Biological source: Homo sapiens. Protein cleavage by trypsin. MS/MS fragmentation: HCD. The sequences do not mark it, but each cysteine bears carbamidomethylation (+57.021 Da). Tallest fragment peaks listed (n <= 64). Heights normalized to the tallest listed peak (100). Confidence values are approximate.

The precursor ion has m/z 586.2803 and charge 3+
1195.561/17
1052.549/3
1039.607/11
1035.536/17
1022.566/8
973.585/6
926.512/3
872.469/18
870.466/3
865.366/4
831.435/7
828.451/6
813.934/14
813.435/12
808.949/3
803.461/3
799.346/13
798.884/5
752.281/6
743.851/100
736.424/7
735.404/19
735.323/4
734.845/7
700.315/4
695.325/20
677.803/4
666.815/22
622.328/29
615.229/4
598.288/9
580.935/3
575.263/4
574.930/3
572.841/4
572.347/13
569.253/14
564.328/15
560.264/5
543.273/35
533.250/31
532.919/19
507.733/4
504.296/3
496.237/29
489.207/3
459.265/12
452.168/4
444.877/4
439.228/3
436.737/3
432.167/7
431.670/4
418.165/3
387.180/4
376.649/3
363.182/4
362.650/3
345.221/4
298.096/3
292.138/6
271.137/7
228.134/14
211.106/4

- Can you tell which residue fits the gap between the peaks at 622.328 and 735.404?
  Taking the difference yields 113.076, in agreement with leucine or isoleucine (L/I), residue mass 113.084.

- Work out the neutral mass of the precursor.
  (m/z − 1.00728) × 3 = 1755.819 Da.

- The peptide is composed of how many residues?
  Number of residues: 14.

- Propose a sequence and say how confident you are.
  [Carbamyl]-VQPGHCYHLYNGLR (99%)

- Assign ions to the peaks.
  345.221 y3
459.265 y4
622.328 y5
735.404 y6
872.469 y7
436.737 y7^2
1035.536 y8
1195.561 y9
598.288 y9^2
666.815 y10^2
695.325 y11^2
743.851 y12^2
496.237 y12^3
271.137 b2
735.323 b12^2
292.138 internal PGH
298.096 internal HC
452.168 internal PGHC
615.229 internal PGHCY